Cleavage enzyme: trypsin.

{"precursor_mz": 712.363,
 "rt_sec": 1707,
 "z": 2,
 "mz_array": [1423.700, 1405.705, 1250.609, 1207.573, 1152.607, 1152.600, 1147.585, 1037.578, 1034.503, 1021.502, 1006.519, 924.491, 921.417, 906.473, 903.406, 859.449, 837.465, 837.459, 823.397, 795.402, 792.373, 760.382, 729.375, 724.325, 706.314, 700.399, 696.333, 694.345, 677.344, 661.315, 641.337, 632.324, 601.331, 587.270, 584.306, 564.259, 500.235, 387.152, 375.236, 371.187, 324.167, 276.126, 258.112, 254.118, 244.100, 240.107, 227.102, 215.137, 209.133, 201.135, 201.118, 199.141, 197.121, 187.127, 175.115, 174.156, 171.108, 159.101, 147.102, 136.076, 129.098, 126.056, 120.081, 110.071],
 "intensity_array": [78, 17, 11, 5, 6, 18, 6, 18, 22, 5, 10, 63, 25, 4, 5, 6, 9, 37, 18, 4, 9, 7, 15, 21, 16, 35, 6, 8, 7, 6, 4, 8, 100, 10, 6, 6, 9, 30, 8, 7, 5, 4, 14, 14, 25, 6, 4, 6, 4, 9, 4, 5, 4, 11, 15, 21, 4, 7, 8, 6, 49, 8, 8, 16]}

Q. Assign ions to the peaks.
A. y3 = 375.24; y5 = 601.33; y6 = 700.40; y7 = 837.46; y8 = 924.49; y9 = 1037.58; y10 = 1152.60; b3 = 387.15; b4 = 500.24; b5 = 587.27; b6 = 724.33; b7 = 823.40; y5-NH3 = 584.31; y8-H2O = 906.47; y11-NH3++ = 632.32; b6-H2O = 706.31; a6 = 696.33; a7 = 795.40; PE internal = 227.10; SHV internal = 324.17; imm(H) = 110.07

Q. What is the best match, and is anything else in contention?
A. [Acetyl]-TQDLSHVPESIR (confidence 99%)